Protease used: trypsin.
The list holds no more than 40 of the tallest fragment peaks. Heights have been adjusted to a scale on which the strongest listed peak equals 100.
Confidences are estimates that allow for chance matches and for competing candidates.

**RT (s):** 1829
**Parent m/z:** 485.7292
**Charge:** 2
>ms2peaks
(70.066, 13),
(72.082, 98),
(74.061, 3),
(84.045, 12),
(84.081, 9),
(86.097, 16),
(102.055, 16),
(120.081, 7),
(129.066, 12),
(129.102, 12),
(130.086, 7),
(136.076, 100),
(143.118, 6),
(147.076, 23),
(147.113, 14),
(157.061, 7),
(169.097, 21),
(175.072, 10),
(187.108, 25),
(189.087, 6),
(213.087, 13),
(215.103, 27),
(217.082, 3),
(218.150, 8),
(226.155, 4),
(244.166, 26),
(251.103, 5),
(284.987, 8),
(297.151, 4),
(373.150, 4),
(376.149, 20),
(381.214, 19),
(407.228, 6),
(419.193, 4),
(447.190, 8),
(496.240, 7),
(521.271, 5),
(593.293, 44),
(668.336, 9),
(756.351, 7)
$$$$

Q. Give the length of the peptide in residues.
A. It has 8 residues.

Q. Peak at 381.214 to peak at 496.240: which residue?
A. Here the gap is 115.026, a match for aspartate (D) with its residue mass of 115.027.

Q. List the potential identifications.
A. VDYPDYAK
Confidence: 99%

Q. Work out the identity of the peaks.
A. 136.076 Y immonium, 72.082 V immonium, 593.293 y5, 215.103 b2, 187.108 a2, 376.149 DYP internal, 381.214 y3, 147.113 y1, 70.066 P immonium, 213.087 PD internal, 129.102 y1-H2O, 84.081 K-NH3 immonium, 218.150 y2, 447.190 PDYA internal, 496.240 y4, 756.351 y6, 130.086 y1-NH3, 297.151 y5^2

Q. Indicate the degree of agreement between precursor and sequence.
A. Calculation gives m/z 485.7295, hence an error of -0.5 ppm.

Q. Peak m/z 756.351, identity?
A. m/z 756.351 represents y6, namely the last 6 residues (YPDYAK), charge 1+.

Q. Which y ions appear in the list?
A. y1, y2, y3, y4, y5 and y6.

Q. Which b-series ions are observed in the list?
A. b2.